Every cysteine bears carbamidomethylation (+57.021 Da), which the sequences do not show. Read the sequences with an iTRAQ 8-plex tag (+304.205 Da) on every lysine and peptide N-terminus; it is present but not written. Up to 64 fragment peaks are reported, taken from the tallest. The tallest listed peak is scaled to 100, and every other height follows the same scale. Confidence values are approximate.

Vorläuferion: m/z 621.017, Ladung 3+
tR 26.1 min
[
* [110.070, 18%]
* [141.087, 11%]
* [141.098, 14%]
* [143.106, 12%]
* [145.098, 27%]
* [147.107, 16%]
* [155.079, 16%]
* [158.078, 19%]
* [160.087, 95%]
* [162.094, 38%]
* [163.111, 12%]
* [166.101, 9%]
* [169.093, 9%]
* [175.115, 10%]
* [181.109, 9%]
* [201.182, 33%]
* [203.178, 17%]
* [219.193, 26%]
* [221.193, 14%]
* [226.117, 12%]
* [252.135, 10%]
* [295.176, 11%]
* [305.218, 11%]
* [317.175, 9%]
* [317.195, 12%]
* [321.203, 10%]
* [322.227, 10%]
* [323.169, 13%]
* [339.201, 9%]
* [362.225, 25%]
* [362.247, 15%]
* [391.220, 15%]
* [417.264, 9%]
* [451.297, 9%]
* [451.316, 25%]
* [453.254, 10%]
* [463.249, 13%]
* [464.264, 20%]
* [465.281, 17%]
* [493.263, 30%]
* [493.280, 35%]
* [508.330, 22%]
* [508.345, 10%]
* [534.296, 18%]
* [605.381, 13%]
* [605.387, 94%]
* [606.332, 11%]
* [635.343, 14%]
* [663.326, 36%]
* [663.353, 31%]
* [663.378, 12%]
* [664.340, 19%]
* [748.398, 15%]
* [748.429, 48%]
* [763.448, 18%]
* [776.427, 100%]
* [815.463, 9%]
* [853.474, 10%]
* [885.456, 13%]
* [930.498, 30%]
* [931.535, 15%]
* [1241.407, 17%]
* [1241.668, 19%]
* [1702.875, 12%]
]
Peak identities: 451.32 -> y1 +K; 508.35 -> y2 +G; 605.39 -> y3 +P; 763.45 -> y5 +GT; 931.54 -> y7 +PA; 606.33 -> b3 +GM(ox)P; 663.35 -> b4 +G; 776.43 -> b5 +L; 930.50 -> b7 +PG; 635.34 -> a4; 748.43 -> a5; 226.12 -> int GPA; 252.14 -> int PGP; 323.17 -> int PGPA
Possible identities:
#1 GM(ox)PGLPGPAGTPGK (55%)
#2 GMP(ox)GLPGPAGTPGK (40%)

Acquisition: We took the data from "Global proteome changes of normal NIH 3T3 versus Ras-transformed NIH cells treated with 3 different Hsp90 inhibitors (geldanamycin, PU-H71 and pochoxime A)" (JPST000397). Sample source (organism): Mus musculus. The sample: material: cultured fibroblast cells; time: 24 h treatment; medium: DMEM with 10% fetal bovine serum; mixed in run: normal NIH-3T3 and Ras-transformed NIH-3T3 cells treated with vehicle (DMSO), geldanamycin, PU-H71 or pochoxime A. Digestion was done with trypsin. MS instrument: TripleTOF 5600.